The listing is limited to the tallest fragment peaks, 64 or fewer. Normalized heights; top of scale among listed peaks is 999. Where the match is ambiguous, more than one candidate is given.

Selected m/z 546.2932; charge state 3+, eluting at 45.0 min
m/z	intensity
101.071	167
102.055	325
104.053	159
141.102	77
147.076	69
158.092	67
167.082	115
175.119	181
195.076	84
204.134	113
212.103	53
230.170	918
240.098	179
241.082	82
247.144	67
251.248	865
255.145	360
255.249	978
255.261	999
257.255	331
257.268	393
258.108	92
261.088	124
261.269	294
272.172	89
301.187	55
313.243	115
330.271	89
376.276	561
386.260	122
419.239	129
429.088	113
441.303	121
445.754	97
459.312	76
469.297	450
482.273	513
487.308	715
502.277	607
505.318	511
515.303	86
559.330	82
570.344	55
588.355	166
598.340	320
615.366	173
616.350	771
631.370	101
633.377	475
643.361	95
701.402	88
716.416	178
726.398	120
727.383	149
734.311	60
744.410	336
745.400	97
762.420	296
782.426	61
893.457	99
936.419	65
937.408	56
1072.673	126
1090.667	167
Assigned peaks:
y1	376.276
y2	505.318
y3	633.377
y4	762.420
y5	893.457
b2	487.308
b3	616.350
b4	744.410
y3-H2O	615.366
y4-NH3	745.400
b2-H2O	469.297
b3-H2O	598.340
b4-H2O	726.398
b4-NH3	727.383
a1	102.055
a2	459.312
a3	588.355
a4	716.416
Q immonium	101.071
M immonium	104.053
whole tag	230.170
Possible peptides:
1) EK[+229.1629]EQMEQEK[+229.1629] (0.99)
Elemental formula: C63[13C]8H119N15[15N]2O24S
Calculated mass: 1635.8544 Da
Precursor mass error: +2.1 ppm
Intensity explained: 45%
Backbone bonds with an ion: 7 of 8
Species: Cyprinodon variegatus
Precursor neutral mass: 1635.858 Da

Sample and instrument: The sample was prepared from Cyprinodon variegatus. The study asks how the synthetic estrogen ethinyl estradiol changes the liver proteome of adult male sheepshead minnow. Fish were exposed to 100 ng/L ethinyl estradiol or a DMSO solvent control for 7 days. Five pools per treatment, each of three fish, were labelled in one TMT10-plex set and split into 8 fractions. Recorded for this sample: run type: fraction series; material: liver; sex: male; TMT mix: 5 ethinyl estradiol 100 ng/L pools and 5 solvent control (DMSO) pools; time: 7 days exposure. The protease used was trypsin. For these measurements the instrument was LTQ Orbitrap Elite.